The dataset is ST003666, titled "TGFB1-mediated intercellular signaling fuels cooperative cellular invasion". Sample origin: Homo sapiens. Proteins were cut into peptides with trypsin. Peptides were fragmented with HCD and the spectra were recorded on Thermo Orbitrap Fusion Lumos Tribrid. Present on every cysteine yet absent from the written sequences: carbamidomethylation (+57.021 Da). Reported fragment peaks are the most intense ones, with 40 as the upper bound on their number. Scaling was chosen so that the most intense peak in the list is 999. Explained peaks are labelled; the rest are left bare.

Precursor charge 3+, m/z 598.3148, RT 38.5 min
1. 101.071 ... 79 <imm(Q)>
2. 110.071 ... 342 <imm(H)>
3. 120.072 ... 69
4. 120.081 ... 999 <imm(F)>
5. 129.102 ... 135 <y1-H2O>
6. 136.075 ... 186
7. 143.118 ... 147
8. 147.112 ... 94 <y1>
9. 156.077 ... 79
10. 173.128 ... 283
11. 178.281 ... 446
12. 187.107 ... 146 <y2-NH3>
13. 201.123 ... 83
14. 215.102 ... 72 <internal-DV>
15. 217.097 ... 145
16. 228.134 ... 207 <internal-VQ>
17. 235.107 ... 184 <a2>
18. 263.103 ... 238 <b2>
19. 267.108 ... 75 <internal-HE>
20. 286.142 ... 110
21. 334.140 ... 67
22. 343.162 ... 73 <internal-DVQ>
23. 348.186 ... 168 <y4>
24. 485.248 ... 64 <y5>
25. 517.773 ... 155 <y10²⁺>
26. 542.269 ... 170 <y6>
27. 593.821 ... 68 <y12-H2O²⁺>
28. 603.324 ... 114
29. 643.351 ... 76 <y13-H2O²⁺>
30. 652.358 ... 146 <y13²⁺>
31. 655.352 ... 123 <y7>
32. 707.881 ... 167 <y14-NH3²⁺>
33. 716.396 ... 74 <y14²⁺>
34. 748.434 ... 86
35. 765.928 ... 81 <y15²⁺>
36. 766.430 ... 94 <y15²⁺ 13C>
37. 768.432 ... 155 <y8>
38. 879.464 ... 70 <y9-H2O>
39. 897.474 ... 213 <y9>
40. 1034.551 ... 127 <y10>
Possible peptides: {"FDVQVGLHELLGHGSGK": "near certain, 99%"}
Mods: none | Calculated monoisotopic mass: 1791.9268 Da | Error: -2.3 ppm | Explained intensity: 72% | Bonds covered: 11 of 16 | Measured neutral mass: 1791.923 Da | Peptide ends: one end was not made by the enzyme